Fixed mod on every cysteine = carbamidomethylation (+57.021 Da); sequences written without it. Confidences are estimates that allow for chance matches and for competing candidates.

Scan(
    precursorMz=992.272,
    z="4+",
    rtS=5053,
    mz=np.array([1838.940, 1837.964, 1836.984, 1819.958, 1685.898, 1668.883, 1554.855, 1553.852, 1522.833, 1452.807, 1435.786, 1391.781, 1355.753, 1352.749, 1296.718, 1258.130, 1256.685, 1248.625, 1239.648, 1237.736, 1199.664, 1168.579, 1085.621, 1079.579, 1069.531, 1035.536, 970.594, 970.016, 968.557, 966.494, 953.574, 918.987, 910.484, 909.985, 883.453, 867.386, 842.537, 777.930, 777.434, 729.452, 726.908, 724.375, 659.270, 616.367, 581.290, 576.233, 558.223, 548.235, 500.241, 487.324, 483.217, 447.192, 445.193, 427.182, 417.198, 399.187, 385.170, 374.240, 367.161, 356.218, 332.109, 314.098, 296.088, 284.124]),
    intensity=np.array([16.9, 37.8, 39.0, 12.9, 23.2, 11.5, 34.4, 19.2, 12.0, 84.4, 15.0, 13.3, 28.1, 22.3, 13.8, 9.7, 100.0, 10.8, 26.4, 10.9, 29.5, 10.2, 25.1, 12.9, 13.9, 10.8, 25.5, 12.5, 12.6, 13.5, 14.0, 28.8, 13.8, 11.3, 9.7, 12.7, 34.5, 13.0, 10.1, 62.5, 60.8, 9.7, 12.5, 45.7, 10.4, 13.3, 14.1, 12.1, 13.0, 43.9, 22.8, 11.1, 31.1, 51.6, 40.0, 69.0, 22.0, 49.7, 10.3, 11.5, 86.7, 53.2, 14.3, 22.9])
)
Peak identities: 374.24 = y3, 487.32 = y4, 616.37 = y5, 729.45 = y6, 842.54 = y7, 970.59 = y8, 1085.62 = y9, 1199.66 = y10, 1256.69 = y11, 1355.75 = y12, 1452.81 = y13, 726.91 = y13 2+, 1553.85 = y14, 777.43 = y14 2+, 1668.88 = y15, 1836.98 = y17, 918.99 = y17 2+, 332.11 = b3, 445.19 = b4, 576.23 = b5, 953.57 = y8-NH3, 1239.65 = y11-NH3, 1435.79 = y13-NH3, 1819.96 = y17-NH3, 909.99 = y17-H2O 2+, 910.48 = y17-NH3 2+, 314.10 = b3-H2O, 427.18 = b4-H2O, 558.22 = b5-H2O, 659.27 = b6-H2O, 1248.63 = b23-NH3 2+, 417.20 = a4, 548.24 = a5, 284.12 = int. PAD, 356.22 = int. LLE, 385.17 = int. PADT, 447.19 = int. SDIM, 483.22 = int. PVGND, 581.29 = int. PADTPV, 777.93 = y14 2+ isotope, 1554.86 = y14 isotope
Sequence: ESDIMTTNGVIHVVDKLLYPADTPVGNDQLLEILNK as its M+1 isotope
Conf.: moderate, 75%
Other candidates: ESDIMTTN[Deamidated]GVIHVVDKLLYPADTPVGNDQLLEILNK, very weak, 10%
The extra dalton could be deamidation or an isotope peak.
Species: Homo sapiens
Observed mass: 3965.059 Da (M+1 peak)

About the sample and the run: The sample was sourced from Homo sapiens. The sample: material: aortic valve leaflet; extract: 4 M guanidine hydrochloride extract (core matrisome), deglycosylated. Digestion was done with trypsin. MS/MS on Q Exactive HF, fragmentation by HCD.